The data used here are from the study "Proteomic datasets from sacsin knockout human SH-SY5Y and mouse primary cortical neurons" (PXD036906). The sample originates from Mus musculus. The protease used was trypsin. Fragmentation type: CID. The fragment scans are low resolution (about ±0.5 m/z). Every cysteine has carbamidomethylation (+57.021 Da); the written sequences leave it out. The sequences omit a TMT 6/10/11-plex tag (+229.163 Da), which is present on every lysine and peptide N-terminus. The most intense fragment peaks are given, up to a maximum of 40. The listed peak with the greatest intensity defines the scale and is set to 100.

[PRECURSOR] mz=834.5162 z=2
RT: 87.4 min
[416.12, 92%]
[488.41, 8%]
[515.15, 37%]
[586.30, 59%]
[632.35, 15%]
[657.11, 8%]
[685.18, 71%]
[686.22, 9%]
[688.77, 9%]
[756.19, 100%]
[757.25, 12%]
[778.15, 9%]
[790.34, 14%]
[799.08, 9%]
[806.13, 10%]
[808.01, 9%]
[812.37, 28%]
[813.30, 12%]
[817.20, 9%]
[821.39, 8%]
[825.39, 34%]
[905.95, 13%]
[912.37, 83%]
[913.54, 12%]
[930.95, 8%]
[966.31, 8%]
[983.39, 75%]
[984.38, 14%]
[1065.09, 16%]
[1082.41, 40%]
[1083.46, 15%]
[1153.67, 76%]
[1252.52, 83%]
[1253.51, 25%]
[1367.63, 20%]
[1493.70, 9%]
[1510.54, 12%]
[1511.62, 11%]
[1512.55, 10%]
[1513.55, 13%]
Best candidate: ADVAVAPLTITLVR 99%
Mods: only the fixed ones
Elemental formula: C73[13C]4H135N18[15N]O21
Calculated monoisotopic mass: 1667.0184 Da
Intensity explained: 81%
Bond coverage: 9 of 13
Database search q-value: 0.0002
Taxon: Mus musculus
Order not shown by the fragments: P7-L8, T9-I10, T11-V13
Peaks accounted for: 756.19: b6 | 416.12: b2 | 912.37: y8 | 1252.52: y12 | 1153.67: y11 | 983.39: y9 | 685.18: b5 | 586.30: b4 | 1082.41: y10 | 515.15: b3 | 825.39: p-18(2+) | 1253.51: y12+i | 1367.63: y13 | 1083.46: y10+i | 984.38: y9+i | 913.54: y8+i | 757.25: b6+i | 1493.70: b13 | 686.22: b5+i | 657.11: a5 | 966.31: b8 | 488.41: y4